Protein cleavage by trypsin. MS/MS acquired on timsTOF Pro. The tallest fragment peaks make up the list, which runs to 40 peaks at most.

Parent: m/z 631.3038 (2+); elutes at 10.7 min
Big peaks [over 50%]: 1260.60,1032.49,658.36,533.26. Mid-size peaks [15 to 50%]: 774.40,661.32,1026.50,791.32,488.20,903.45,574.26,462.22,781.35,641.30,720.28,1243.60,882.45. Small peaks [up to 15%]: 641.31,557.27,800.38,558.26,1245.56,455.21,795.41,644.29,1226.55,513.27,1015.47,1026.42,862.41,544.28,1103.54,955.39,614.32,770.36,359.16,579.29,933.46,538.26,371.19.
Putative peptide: (+57.02)-TAEELQAAEDK (80%)
Fragment annotation: 1032.49 y9; 533.26 y5; 774.40 y7; 661.32 y6; 488.20 b4; 903.45 y8; 462.22 y4; 800.38 b7; 644.29 y6-NH3; 1015.47 y9-NH3; 1103.54 y10; 359.16 b3